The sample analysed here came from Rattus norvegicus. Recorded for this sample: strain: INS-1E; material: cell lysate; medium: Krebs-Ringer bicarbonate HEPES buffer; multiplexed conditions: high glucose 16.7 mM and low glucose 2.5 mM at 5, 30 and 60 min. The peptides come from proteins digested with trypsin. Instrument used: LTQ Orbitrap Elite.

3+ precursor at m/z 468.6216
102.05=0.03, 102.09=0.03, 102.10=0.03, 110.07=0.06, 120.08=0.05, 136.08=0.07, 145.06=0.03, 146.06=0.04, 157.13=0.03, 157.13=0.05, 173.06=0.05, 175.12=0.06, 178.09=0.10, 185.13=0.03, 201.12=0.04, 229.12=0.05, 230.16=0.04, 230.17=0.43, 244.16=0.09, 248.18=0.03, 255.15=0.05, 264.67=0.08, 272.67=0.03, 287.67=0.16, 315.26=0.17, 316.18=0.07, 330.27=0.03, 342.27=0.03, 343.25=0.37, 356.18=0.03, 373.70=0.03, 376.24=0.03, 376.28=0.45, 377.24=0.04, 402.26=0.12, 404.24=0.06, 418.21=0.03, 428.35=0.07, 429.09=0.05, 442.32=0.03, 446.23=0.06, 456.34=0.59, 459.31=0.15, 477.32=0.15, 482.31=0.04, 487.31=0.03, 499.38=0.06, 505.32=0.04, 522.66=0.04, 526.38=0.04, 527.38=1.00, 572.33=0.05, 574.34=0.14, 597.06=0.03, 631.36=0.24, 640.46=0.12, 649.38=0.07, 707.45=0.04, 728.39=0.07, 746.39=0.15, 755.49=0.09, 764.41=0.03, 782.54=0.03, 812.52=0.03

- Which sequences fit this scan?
  [TMT6plex]-IIALDGDTK[TMT6plex] (very strong, 99%)

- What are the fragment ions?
  m/z 145.06: internal DG-CO
m/z 157.13: internal IA-CO
m/z 173.06: internal DG
m/z 185.13: internal IA
m/z 201.12: internal LD-CO
m/z 229.12: internal LD
m/z 230.16: y2-H2O++
m/z 230.17: intact tag
m/z 287.67: y3-H2O++
m/z 315.26: a1
m/z 316.18: y4-H2O++
m/z 343.25: b1
m/z 373.70: y5-H2O++
m/z 376.28: y1
m/z 428.35: a2
m/z 456.34: b2
m/z 459.31: y2-H2O
m/z 477.32: y2
m/z 499.38: a3
m/z 527.38: b3
m/z 574.34: y3-H2O
m/z 631.36: y4-H2O
m/z 640.46: b4
m/z 746.39: y5-H2O
m/z 755.49: b5

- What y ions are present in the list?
  y1 and y2.

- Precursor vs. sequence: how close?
  The theoretical m/z is 468.6219, which gives an error of -0.5 ppm.

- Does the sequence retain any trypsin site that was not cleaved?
  Missed sites: 0.

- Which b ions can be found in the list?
  b1, b2, b3, b4 and b5.